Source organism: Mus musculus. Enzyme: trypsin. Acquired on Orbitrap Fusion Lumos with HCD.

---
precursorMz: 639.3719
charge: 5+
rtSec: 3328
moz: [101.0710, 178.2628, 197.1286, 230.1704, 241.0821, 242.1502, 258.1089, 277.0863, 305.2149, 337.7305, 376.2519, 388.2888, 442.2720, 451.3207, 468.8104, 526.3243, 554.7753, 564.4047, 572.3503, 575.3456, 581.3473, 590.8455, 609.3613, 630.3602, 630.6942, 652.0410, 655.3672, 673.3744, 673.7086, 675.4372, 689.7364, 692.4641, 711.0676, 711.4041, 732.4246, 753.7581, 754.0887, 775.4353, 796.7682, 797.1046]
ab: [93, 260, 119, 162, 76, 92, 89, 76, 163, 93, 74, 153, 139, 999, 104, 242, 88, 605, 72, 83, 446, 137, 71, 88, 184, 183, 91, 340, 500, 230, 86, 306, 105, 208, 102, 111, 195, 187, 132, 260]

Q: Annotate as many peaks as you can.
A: 101.07 -> Imm-Q | 242.15 -> IQ internal | 258.11 -> QE internal | 277.09 -> M[Oxidation]E internal | 305.21 -> intact tag | 376.25 -> b1 | 451.32 -> y1 | 468.81 -> b3^2 | 526.32 -> b4^2 | 564.40 -> y2 | 581.35 -> b7^3 | 590.85 -> b5^2 | 630.36 -> b8^3 | 630.69 -> b8^3 isotope | 655.37 -> b6^2 | 673.37 -> b9^3 | 673.71 -> b9^3 isotope | 675.44 -> y3-NH3 | 692.46 -> y3 | 711.07 -> b10^3 | 711.40 -> b10^3 isotope | 753.76 -> b11^3 | 754.09 -> b11^3 isotope | 796.77 -> b12^3 | 797.10 -> b12^3 isotope

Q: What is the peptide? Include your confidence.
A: [TMTpro]-AQK[TMTpro]DEEK[TMTpro]M[Oxidation]EIQEIQLK[TMTpro] - 99%

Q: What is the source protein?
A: Tropomyosin alpha-1 chain (Tpm1, P58771), residues 134 to 149.

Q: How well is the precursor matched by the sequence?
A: The theoretical value, m/z 639.3716, yields a relative error of +0.4 ppm.

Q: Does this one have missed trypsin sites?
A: Total missed: 2 (after K3 and K7).

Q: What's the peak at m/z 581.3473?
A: m/z 581.3473 corresponds to b7^3, i.e. the first 7 residues (AQKDEEK), charge 3+.